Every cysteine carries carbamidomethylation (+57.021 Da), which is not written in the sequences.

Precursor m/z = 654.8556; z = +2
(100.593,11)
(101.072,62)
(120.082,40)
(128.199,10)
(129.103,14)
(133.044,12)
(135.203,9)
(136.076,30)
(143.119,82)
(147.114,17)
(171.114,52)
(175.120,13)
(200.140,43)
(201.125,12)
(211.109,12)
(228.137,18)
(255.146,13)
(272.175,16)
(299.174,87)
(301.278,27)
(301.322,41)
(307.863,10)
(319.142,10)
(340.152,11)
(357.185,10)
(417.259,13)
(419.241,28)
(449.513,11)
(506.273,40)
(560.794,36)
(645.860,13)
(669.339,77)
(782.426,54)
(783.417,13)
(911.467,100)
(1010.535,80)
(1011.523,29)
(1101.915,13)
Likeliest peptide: GIQVELYSFPR
Confidence: confident, 99%
PTMs: none
Theoretical neutral mass: 1307.6874 Da
Mass error: +7.1 ppm
Share of listed intensity explained: 74%
Cleavages seen: 9 of 10
Residues the ladder does not order: G1-I2
Marked peaks: 101.072 is imm(Q), 120.082 is imm(F), 136.076 is imm(Y), 143.119 is a(2), 171.114 is b(2), 175.120 is y(1), 200.140 is internal-QV-28, 228.137 is internal-QV, 255.146 is y(2)-17, 272.175 is y(2), 299.174 is b(3), 419.241 is y(3), 506.273 is y(4), 560.794 is y(9)-18^2+, 669.339 is y(5), 782.426 is y(6), 911.467 is y(7), 1010.535 is y(8)

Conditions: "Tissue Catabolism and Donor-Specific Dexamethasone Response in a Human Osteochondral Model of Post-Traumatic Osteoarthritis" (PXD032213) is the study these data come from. Source organism: Homo sapiens. Experimental condition: material: explant culture medium; clinical group: normal (Collins grade 0-1); treatment: mechanical injury + TNF-alpha/IL-6/sIL-6R; dose: 60% strain impact; 25 ng/mL TNF-alpha + 50 ng/mL IL-6 + 250 ng/mL sIL-6R; time: pooled medium days 3-21; medium: low-glucose phenol red-free DMEM. Proteins were proteolysed with trypsin. Acquired on Q Exactive HF-X with HCD.